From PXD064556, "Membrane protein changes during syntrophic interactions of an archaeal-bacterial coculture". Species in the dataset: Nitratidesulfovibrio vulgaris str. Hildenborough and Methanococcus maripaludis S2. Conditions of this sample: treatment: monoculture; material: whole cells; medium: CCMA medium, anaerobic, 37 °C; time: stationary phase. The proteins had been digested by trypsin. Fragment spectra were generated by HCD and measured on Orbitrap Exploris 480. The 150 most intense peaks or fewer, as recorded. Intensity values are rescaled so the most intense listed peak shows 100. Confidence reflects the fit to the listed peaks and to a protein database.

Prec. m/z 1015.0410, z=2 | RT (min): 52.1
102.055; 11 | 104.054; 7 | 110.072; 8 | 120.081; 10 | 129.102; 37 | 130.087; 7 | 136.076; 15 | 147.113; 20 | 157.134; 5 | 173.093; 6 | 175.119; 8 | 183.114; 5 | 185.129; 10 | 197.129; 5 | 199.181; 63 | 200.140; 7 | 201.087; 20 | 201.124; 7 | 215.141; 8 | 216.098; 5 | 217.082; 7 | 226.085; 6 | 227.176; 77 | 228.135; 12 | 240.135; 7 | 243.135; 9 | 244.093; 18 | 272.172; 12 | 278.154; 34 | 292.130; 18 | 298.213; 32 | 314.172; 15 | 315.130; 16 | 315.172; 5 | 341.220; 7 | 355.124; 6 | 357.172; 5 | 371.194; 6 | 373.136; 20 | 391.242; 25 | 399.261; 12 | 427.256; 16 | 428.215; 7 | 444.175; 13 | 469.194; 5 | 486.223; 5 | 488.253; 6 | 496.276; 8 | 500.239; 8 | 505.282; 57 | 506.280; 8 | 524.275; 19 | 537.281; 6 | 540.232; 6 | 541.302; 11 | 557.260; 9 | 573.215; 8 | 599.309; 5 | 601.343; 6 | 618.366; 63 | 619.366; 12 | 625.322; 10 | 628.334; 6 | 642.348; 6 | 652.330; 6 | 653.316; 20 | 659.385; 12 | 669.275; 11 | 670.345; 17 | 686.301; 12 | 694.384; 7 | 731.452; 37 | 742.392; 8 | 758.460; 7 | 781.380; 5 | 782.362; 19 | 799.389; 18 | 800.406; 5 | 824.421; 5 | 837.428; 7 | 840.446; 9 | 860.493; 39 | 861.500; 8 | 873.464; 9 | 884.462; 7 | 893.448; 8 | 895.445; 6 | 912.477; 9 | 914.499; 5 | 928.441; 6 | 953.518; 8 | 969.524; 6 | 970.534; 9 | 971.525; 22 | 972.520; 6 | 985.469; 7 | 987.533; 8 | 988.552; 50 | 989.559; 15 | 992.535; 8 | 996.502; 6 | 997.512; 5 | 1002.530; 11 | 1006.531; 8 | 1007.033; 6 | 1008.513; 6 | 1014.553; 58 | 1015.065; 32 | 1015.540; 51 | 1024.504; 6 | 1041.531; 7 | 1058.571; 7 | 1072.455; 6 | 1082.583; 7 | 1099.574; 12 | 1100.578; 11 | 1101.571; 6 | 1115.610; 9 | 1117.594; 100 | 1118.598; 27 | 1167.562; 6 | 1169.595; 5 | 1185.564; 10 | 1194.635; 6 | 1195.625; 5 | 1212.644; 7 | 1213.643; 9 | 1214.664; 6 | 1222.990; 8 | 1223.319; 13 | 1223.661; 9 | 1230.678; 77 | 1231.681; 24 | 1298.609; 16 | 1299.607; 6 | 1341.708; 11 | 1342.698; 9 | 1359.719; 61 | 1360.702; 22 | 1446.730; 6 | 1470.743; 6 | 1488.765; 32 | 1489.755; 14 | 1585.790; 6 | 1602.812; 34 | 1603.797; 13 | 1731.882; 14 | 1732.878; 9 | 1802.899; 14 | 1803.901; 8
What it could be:
- LLAENEELEQEILNLMK [90%]
Modified residues: none
Chemical formula: C88H149N21O31S
Calculated monoisotopic mass: 2028.0449 Da
Precursor error: +11.1 ppm
Bonds covered: 15 of 16
Assignments: 1117.59 -> y9 | 227.18 -> b2 | 1230.68 -> y10 | 618.37 -> y5 | 199.18 -> a2 | 1359.72 -> y11 | 505.28 -> y4 | 988.55 -> y8 | 860.49 -> y7 | 129.10 -> y1-H2O | 731.45 -> y6 | 278.15 -> y2 | 1602.81 -> y13 | 298.21 -> b3 | 1488.77 -> y12 | 1118.60 -> y9 isotope | 391.24 -> y3 | 1231.68 -> y10 isotope | 971.53 -> y8-NH3 | 147.11 -> y1 | 653.32 -> b6-NH3 | 201.09 -> internal-AE | 373.14 -> internal-ENE | 782.36 -> b7-NH3 | 524.28 -> b5-NH3 | 244.09 -> internal-EN | 799.39 -> b7 | 670.35 -> b6 | 427.26 -> b4 | 1298.61 -> b11 | 315.13 -> internal-AEN | 314.17 -> internal-LAE | 989.56 -> y8 isotope | 1489.76 -> y12 isotope | 1802.90 -> y15 | 444.18 -> internal-AENE | 619.37 -> y5 isotope | 399.26 -> a4 | 228.14 -> internal-LN | 541.30 -> b5 | 102.06 -> imm. E | 1341.71 -> y11-H2O | 185.13 -> internal-LA | 912.48 -> b8 | 1213.64 -> y10-NH3 | 970.53 -> y8-H2O | 243.14 -> internal-EL | 500.24 -> internal-ELEQ | 506.28 -> y4 isotope | 861.50 -> y7 isotope | 1803.90 -> y15 isotope | 215.14 -> internal-EL-CO | 341.22 -> internal-ILN | 130.09 -> y1-NH3 | 200.14 -> internal-LN-CO | 104.05 -> imm. M | 428.22 -> internal-LAEN | 1470.74 -> y12-H2O | 1299.61 -> b11 isotope | 652.33 -> b6-H2O | 972.52 -> y8-NH3 isotope | 355.12 -> internal-ENE-H2O | 371.19 -> internal-LEQ | 895.45 -> b8-NH3 | 1585.79 -> y13-NH3 | 642.35 -> a6 | 226.09 -> internal-EN-H2O | 601.34 -> y5-NH3 | 488.25 -> y4-NH3 | 173.09 -> internal-AE-CO | 486.22 -> internal-NEEL | 216.10 -> internal-EN-CO | 315.17 -> internal-LAE isotope | 157.13 -> internal-LA-CO | 781.38 -> b7-H2O